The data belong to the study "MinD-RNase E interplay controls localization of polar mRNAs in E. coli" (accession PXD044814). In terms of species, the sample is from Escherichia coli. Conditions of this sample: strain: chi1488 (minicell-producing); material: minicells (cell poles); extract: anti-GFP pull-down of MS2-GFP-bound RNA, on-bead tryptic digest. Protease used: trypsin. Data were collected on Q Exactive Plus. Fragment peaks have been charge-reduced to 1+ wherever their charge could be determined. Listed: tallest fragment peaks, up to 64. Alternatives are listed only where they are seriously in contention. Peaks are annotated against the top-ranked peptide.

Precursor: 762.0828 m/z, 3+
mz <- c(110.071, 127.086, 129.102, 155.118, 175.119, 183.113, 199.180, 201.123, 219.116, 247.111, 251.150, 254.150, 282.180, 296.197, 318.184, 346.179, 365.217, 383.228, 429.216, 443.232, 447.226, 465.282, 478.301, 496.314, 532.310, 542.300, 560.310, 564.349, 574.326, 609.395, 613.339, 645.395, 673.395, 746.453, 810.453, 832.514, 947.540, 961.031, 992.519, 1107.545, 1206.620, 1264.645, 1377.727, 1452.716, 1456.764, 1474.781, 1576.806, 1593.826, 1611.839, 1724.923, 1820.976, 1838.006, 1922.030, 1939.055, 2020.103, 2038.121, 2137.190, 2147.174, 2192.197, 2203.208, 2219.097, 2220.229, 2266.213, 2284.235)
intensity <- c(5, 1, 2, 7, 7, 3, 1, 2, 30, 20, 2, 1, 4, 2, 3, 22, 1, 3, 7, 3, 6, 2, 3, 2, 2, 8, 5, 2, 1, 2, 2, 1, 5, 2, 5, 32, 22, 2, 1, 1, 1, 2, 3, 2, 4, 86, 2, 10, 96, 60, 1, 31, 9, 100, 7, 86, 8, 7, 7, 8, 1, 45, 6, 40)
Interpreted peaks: 110.071 = H immonium | 175.119 = y(1) | 183.113 = b(2)-CH4SO | 201.123 = int. VT | 219.116 = a(2) | 247.111 = b(2) | 251.150 = int. IH | 282.180 = b(3)-CH4SO | 318.184 = a(3) | 346.179 = b(3) | 383.228 = b(4)-CH4SO | 429.216 = b(4)-H2O | 447.226 = b(4) | 465.282 = int. TLIH | 496.314 = b(5)-CH4SO | 542.300 = b(5)-H2O | 560.310 = b(5) | 609.395 = b(6)-CH4SO | 645.395 = a(6) | 673.395 = b(6) | 746.453 = b(7)-CH4SO | 810.453 = b(7) | 832.514 = y(7) | 947.540 = y(8) | 961.031 = y(17)-H2O++ | 1264.645 = y(11) | 1377.727 = y(12) | 1452.716 = b(13) | 1456.764 = y(13)-H2O | 1474.781 = y(13) | 1593.826 = y(14)-H2O | 1611.839 = y(14) | 1724.923 = y(15) | 1820.976 = y(16)-NH3 | 1838.006 = y(16) | 1922.030 = y(17)-NH3 | 1939.055 = y(17) | 2020.103 = y(18)-H2O | 2038.121 = y(18) | 2137.190 = y(19) | 2284.235 = precursor
Suggested sequence: M[Oxidation]VVTLIHPIAMDDGLRFAIR
Chance of being right: 99%
Mods: oxidation on M1 | Chemical formula: C102H170N28O27S2 | Monoisotopic mass: 2283.2232 Da | Explained intensity: 87% | Backbone bonds with an ion: 12 of 19 | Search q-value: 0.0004 | Source protein: Elongation factor Tu (tufA, P0A6N3) | Location: 359-378 | Protein's organism: Escherichia coli | Observed mass: 2283.227 Da